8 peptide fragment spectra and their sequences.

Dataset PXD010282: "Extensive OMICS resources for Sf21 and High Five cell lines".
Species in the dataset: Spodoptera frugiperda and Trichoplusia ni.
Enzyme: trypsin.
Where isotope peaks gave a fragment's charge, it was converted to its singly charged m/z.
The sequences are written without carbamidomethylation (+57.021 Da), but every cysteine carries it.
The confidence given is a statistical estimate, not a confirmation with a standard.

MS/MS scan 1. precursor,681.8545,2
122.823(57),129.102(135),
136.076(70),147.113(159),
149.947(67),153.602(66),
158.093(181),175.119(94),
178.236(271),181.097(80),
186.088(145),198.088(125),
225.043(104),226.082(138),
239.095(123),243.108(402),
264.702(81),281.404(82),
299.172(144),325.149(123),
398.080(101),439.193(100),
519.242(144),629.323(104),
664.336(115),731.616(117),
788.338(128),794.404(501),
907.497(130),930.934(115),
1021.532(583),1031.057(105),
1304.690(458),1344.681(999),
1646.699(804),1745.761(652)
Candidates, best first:
  QNVNIFKDEQK (prob. 0.99)
Modified residues: none
Calculated monoisotopic mass: 1361.6939 Da
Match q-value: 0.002
Residues the ladder does not order: Q1-N2, F6-K7, D8-Q10
What each peak is: 147.113 [y1], 519.242 [y4], 794.404 [y6], 907.497 [y7], 1021.532 [y8], 243.108 [b2], 129.102 [y1-H2O], 629.323 [y5-H2O], 226.082 [b2-NH3], 325.149 [b3-NH3], 439.193 [b4-NH3]

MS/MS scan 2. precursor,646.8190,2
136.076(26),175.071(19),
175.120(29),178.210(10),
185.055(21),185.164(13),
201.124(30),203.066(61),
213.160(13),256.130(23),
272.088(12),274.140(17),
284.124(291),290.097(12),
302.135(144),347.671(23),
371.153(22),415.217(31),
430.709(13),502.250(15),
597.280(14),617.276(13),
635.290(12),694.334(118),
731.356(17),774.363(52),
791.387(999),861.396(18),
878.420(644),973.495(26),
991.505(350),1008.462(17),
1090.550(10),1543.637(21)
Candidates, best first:
  DSVLSPPCYVR (prob. 0.99)
Modified residues: only the fixed ones
Calculated monoisotopic mass: 1291.6231 Da
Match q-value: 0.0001
Protein: Ubiquitin carboxyl-terminal hydrolase 7 (LOC113492018, A0A7E5V9X9)
Protein positions: 98-108
Taxon: Trichoplusia ni
Residues the ladder does not order: D1-S2, C8-V10
What each peak is: 175.120 [y1], 597.280 [y4], 694.334 [y5], 347.671 [y5^2], 791.387 [y6], 878.420 [y7], 991.505 [y8], 203.066 [b2], 302.135 [b3], 415.217 [b4], 502.250 [b5], 774.363 [y6-NH3], 861.396 [y7-NH3], 430.709 [y7-H2O^2], 973.495 [y8-H2O], 185.055 [b2-H2O], 284.124 [b3-H2O], 175.071 [a2], 274.140 [a3], 185.164 [int VL-CO], 201.124 [int LS], 213.160 [int VL], 617.276 [int PPCYV], 136.076 [Y immonium]

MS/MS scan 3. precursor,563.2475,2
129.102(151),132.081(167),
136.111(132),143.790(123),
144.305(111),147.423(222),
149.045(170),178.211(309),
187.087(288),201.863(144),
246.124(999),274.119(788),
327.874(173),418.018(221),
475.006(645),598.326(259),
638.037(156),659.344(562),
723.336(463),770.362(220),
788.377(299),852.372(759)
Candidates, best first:
  SWEAEQTM[Oxidation]K (prob. 0.90)
Modified residues: oxidation on M8
Calculated monoisotopic mass: 1124.4808 Da
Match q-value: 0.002
Residues the ladder does not order: S1-W2, A4-K9
What each peak is: 723.336 [y6], 852.372 [y7], 274.119 [b2], 129.102 [y1-H2O], 788.377 [y7-CH4SO], 246.124 [a2]

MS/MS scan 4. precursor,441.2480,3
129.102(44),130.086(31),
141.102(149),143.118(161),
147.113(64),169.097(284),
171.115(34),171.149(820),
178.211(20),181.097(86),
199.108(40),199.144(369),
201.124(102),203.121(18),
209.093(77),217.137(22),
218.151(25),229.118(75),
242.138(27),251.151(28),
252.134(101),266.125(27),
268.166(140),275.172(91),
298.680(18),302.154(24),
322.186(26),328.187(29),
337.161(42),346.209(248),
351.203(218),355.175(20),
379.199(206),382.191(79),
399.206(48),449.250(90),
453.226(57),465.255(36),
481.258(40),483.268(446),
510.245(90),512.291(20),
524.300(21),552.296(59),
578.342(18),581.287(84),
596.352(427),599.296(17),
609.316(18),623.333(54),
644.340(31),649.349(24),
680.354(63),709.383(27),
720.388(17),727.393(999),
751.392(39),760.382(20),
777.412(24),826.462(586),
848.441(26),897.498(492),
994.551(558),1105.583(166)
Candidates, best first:
  VVEPAVMIHAGAK (prob. 0.99)
Modified residues: none
Calculated monoisotopic mass: 1320.7224 Da
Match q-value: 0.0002
Protein: hydroxyacylglutathione hydrolase (LOC113494704, A0A7E5VKU9)
Protein positions: 298-310
Taxon: Trichoplusia ni
Residues the ladder does not order: none
What each peak is: 147.113 [y1], 218.151 [y2], 275.172 [y3], 346.209 [y4], 483.268 [y5], 242.138 [y5^2], 596.352 [y6], 298.680 [y6^2], 727.393 [y7], 826.462 [y8], 897.498 [y9], 449.250 [y9^2], 994.551 [y10], 199.144 [b2], 328.187 [b3], 129.102 [y1-H2O], 130.086 [y1-NH3], 201.124 [y2-NH3], 1105.583 [y11-H2O], 171.149 [a2], 141.102 [int PA-CO], 169.097 [int PA], 229.118 [int VE], 251.151 [int IH], 266.125 [int HAG], 268.166 [int PAV], 302.154 [int AVM], 322.186 [int IHA], 337.161 [int HAGA], 382.191 [int MIH], 399.206 [int PAVM], 453.226 [int MIHA], 481.258 [int VMIH], 512.291 [int PAVMI], 649.349 [int PAVMIH]

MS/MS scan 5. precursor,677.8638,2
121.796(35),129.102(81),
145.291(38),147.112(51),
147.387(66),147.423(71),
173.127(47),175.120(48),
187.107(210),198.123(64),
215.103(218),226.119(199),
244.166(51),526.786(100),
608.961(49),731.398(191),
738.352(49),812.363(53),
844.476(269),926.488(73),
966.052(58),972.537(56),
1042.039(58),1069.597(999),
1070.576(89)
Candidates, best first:
  DVAPQITIEGSPK (prob. 0.99)
Modified residues: none
Calculated monoisotopic mass: 1353.7140 Da
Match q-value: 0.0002
Protein: Hemolin (LOC113500009, A0A7E5W7H7)
Protein positions: 415-427
Taxon: Trichoplusia ni
Residues the ladder does not order: D1-V2, T7-S11
What each peak is: 147.112 [y1], 244.166 [y2], 731.398 [y7], 844.476 [y8], 972.537 [y9], 1069.597 [y10], 215.103 [b2], 129.102 [y1-H2O], 526.786 [y10-NH3^2], 187.107 [a2], 198.123 [int PQ-CO], 226.119 [int PQ]

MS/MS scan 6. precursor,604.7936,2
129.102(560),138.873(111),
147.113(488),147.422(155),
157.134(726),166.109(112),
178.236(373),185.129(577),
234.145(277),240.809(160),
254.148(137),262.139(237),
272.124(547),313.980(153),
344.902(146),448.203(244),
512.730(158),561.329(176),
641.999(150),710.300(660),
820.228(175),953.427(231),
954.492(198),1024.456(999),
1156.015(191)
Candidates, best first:
  ALADKFDGEDK (prob. 0.99)
Modified residues: none
Calculated monoisotopic mass: 1207.5721 Da
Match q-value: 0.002
Protein: Uncharacterized protein LOC113505626 isoform X1 (LOC113505626, A0A7E5WTR7)
Protein positions: 1147-1157
Taxon: Trichoplusia ni
Residues the ladder does not order: A1-L2, D4-K5, F6-D7, G8-E9
What each peak is: 147.113 [y1], 262.139 [y2], 448.203 [y4], 710.300 [y6], 953.427 [y8], 1024.456 [y9], 512.730 [y9^2], 185.129 [b2], 129.102 [y1-H2O], 157.134 [a2]

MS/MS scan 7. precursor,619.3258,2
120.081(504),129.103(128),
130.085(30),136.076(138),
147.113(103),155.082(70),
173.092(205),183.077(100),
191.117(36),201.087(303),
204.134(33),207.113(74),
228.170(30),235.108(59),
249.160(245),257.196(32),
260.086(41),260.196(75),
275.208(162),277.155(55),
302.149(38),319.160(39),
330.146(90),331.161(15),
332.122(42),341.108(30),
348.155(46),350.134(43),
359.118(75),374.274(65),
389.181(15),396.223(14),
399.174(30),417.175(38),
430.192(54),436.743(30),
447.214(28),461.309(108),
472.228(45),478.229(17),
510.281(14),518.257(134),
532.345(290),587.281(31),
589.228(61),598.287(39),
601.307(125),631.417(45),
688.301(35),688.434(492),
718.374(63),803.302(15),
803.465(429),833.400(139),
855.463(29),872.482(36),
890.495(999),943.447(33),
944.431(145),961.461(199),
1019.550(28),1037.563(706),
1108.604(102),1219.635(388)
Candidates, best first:
  EAFSDGVASVKK (prob. 0.99)
Modified residues: none
Calculated monoisotopic mass: 1236.6350 Da
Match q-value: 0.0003
Residues the ladder does not order: none
What each peak is: 147.113 [y1], 275.208 [y2], 374.274 [y3], 461.309 [y4], 532.345 [y5], 631.417 [y6], 688.434 [y7], 803.465 [y8], 890.495 [y9], 1037.563 [y10], 1108.604 [y11], 201.087 [b2], 348.155 [b3], 129.103 [y1-H2O], 130.085 [y1-NH3], 257.196 [y2-H2O], 872.482 [y9-H2O], 436.743 [y9-H2O^2], 1019.550 [y10-H2O], 510.281 [y10-H2O^2], 183.077 [b2-H2O], 330.146 [b3-H2O], 417.175 [b4-H2O], 589.228 [b6-H2O], 688.301 [b7-H2O], 173.092 [a2], 207.113 [int FS-CO], 228.170 [int VK], 235.108 [int FS], 260.086 [int SDG], 332.122 [int FSD-H2O], 350.134 [int FSD], 120.081 [F immonium]

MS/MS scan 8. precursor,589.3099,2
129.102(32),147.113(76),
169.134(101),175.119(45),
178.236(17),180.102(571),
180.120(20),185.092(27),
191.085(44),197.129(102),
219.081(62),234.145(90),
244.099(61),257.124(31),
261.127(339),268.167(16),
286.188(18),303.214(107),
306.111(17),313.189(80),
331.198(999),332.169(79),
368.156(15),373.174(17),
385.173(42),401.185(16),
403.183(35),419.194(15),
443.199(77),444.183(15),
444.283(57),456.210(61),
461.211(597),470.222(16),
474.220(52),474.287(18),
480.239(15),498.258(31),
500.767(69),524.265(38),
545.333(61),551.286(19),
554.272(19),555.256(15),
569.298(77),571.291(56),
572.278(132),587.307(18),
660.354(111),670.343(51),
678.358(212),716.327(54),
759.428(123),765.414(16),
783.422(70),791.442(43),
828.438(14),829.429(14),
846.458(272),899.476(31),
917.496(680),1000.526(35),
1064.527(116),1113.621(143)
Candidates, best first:
  LM[Oxidation]ASVDTIPSK (prob. 0.99)
Modified residues: oxidation on M2
Calculated monoisotopic mass: 1176.6060 Da
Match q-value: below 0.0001
Protein: PIH1 domain-containing protein 1 (LOC113497228, A0A7E5VVW0)
Protein positions: 34-44
Taxon: Trichoplusia ni
Residues the ladder does not order: none
What each peak is: 147.113 [y1], 234.145 [y2], 331.198 [y3], 444.283 [y4], 545.333 [y5], 660.354 [y6], 759.428 [y7], 846.458 [y8], 917.496 [y9], 1064.527 [y10], 261.127 [b2], 332.169 [b3], 419.194 [b4], 129.102 [y1-H2O], 313.189 [y3-H2O], 828.438 [y8-H2O], 829.429 [y8-NH3], 899.476 [y9-H2O], 197.129 [b2-CH4SO], 268.167 [b3-CH4SO], 401.185 [b4-H2O], 569.298 [b6-CH4SO], 670.343 [b7-CH4SO], 716.327 [b7-H2O], 783.422 [b8-CH4SO], 185.092 [int PS], 191.085 [int M[Oxidation]A-CO], 219.081 [int M[Oxidation]A], 306.111 [int M[Oxidation]AS], 373.174 [int ASVD], 403.183 [int SVDT]